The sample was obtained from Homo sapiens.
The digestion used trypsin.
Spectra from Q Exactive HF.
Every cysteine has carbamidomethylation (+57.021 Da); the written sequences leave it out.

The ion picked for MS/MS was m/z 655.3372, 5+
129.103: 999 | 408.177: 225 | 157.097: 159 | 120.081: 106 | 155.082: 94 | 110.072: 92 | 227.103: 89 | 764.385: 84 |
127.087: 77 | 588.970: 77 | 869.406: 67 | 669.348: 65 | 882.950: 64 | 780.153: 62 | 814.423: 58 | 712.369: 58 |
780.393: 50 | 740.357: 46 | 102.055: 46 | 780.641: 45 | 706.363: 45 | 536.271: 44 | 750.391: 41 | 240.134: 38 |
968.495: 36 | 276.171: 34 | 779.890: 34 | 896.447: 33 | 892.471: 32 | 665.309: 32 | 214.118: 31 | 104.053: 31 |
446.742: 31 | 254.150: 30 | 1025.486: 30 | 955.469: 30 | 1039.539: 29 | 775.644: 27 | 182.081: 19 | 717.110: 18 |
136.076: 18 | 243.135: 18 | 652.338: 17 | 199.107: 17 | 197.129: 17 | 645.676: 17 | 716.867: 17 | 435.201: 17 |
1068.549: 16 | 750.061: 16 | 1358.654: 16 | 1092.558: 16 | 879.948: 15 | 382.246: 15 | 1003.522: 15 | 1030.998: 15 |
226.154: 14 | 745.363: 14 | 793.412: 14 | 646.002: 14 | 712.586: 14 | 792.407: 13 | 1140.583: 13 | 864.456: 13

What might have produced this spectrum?
GVGPVKENDEIEAGIHGLVSMTFKVEKPEY - 99%

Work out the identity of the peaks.
| m/z | ion |
|---|---|
| 102.055 | E immonium |
| 104.053 | M immonium |
| 110.072 | H immonium |
| 120.081 | F immonium |
| 127.087 | int(GP-CO) |
| 129.103 | a2 |
| 136.076 | Y immonium |
| 155.082 | int(GP) |
| 157.097 | b2 |
| 182.081 | y1 |
| 197.129 | int(PV) |
| 199.107 | int(PE-CO) |
| 214.118 | b3 |
| 226.154 | int(KP) |
| 227.103 | int(PE) |
| 243.135 | int(EI) |
| 254.150 | int(VGP) |
| 276.171 | int(FK) |
| 382.246 | int(GPVK) |
| 408.177 | y3 |
| 446.742 | y7^2+ |
| 536.271 | y4 |
| 588.970 | y15^3+ |
| 645.676 | y17^3+ |
| 665.309 | y5 |
| 669.348 | y18^3+ |
| 712.369 | y19^3+ |
| 745.363 | b22^3+ |
| 750.061 | y20^3+ |
| 750.391 | y20^3+ M+1 |
| 764.385 | y6 |
| 814.423 | y14^2+ |
| 882.950 | y15^2+ |
| 892.471 | y7 |
| 896.447 | b9 |
| 1003.522 | y18^2+ |
| 1025.486 | b10 |
| 1039.539 | y8 |
| 1140.583 | y9 |
| 1358.654 | y11 |